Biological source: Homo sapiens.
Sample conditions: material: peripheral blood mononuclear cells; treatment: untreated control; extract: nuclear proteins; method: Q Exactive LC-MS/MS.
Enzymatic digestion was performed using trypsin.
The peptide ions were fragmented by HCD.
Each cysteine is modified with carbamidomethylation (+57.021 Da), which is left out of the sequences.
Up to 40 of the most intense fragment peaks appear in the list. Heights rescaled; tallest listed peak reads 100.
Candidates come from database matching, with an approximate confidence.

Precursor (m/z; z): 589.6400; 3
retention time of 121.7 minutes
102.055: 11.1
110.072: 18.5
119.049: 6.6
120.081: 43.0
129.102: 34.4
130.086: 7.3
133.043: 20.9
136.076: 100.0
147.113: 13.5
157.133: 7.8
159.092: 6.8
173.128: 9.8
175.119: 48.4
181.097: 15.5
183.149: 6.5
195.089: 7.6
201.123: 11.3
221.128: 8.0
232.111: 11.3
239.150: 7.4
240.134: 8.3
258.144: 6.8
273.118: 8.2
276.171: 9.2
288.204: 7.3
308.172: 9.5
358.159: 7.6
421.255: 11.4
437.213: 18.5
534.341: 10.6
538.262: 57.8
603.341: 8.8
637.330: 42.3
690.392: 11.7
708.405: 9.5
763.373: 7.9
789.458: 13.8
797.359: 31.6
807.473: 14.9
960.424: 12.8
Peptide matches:
1. ILGHLSSVYCVTFDR | 90%
Modifications: only the fixed ones
Chemical formula: C79H123N21O23S
Explained intensity: 73%
Measured neutral mass: 1765.898 Da
Order not shown by the fragments: I1-H4, F13-D14
Interpreted peaks:
110.072 → H immonium
120.081 → F immonium
133.043 → C(cam) immonium
136.076 → Y immonium
173.128 → int(LS-CO)
175.119 → y1+
195.089 → int(GH)
201.123 → int(LS)
273.118 → y2-NH3+
308.172 → int(LGH)
421.255 → b4+
437.213 → y3+
534.341 → b5+
538.262 → y4+
637.330 → y5+
690.392 → b7-H2O+
708.405 → b7+
789.458 → b8-H2O+
797.359 → y6+
807.473 → b8+
960.424 → y7+